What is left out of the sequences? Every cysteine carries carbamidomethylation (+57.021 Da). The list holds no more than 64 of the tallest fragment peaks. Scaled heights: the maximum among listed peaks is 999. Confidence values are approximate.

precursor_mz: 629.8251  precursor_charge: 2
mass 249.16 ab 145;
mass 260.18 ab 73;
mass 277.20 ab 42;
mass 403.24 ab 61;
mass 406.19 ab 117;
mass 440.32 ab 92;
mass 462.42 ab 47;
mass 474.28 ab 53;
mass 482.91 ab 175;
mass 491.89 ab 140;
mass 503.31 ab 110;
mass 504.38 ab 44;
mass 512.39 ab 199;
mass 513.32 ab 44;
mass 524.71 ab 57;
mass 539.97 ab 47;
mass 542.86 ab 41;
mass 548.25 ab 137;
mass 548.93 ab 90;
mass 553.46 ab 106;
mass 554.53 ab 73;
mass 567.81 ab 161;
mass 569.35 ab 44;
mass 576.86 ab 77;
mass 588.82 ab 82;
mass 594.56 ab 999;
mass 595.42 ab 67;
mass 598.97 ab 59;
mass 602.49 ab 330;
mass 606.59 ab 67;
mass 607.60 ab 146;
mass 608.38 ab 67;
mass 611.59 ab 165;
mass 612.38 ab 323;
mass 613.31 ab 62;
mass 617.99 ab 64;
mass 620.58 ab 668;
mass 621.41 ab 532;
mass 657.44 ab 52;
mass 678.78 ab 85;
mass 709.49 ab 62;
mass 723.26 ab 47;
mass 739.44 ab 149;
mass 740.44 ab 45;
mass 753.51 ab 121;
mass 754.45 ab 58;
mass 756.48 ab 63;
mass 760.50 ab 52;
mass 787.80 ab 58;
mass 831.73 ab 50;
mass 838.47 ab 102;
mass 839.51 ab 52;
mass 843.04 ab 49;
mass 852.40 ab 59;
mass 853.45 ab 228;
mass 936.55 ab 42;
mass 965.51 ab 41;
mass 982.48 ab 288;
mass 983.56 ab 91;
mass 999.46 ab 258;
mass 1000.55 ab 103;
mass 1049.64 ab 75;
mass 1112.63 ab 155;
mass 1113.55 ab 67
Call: YLENHVNELK (99%)
Modifications: none
Error: +0.2 ppm
Intensity explained: 42%
Protein: Chromosome partioning ParB family protein (NWMN_0353, A0A0H3K6W9)
Location: 204-213
Organism: Staphylococcus aureus
Measured neutral mass: 1257.636 Da
Fragment matches: 249.16 a2, 260.18 y2, 277.20 b2, 406.19 b3, 482.91 y8-H2O++, 491.89 y8++, 503.31 y4, 504.38 y4 13C, 602.49 y5, 620.58 parent-H2O++, 657.44 b5, 739.44 y6, 740.44 y6 13C, 756.48 b6, 852.40 b7-H2O, 853.45 y7, 965.51 y8-NH3, 982.48 y8, 983.56 y8 13C, 999.46 b8, 1000.55 b8 13C, 1112.63 b9, 1113.55 b9 13C

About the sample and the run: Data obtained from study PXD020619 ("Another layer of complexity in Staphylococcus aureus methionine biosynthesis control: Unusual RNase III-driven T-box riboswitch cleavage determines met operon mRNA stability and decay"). Species sampled: Staphylococcus aureus subsp. aureus str. Newman. Conditions of this sample: strain: Newman; material: cells; medium: chemically defined medium without methionine; treatment: methionine addition after methionine deprivation; dose: 10 mM methionine; time: 60 min after methionine addition; method: Orbitrap Elite, label-free. Cleavage enzyme: trypsin. MS/MS fragmentation: CID. Fragment masses are of low resolution, good to about 0.5 m/z.